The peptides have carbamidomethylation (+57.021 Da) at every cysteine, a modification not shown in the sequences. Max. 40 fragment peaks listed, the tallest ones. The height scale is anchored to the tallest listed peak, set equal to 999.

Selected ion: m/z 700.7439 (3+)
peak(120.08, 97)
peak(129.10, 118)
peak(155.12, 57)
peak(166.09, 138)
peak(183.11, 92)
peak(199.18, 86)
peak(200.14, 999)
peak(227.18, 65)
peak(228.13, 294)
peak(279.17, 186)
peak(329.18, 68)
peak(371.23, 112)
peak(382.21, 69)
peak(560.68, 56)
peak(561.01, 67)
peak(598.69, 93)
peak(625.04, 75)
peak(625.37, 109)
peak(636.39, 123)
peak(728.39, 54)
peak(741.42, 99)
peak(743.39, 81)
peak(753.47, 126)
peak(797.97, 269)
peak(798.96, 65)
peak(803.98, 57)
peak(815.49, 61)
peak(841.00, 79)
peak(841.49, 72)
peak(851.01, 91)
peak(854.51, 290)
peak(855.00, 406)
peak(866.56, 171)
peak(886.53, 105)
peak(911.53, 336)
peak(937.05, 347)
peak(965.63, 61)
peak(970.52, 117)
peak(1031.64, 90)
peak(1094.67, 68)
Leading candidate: NITAAKEIEVGGGRKAIIIF
Est. probability: 0.99
PTMs: none; Molecular formula: C95H162N26O27; Error: -0.2 ppm; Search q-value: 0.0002; Source protein: Small ribosomal subunit protein eS7 (RPS7, P62081); Position in protein: 44-63; Precursor neutral mass: 2099.210 Da; Stretches of unproven order: N1-I2, K6-E7, G11-I18
Fragment assignments:
- 166.09: y1
- 279.17: y2
- 1031.64: y10
- 815.49: y15^2
- 851.01: y16^2
- 886.53: y17^2
- 937.05: y18^2
- 625.04: y18^3
- 228.13: b2
- 329.18: b3
- 728.39: b7
- 841.49: b8
- 970.52: b9
- 911.53: b18^2
- 382.21: b4-H2O
- 200.14: a2
- 199.18: int(II-CO)
- 227.18: int(II)
- 371.23: int(KEI)
- 120.08: imm. F
- 625.37: y18^3 isotope

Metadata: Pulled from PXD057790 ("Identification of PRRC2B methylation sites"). Organism(s): Homo sapiens. Conditions of this sample: strain: HEK 293T; extract: chymotrypsin digest. Peptides were produced with chymotrypsin as the protease. Instrument used: Q Exactive. Fragmentation used: HCD.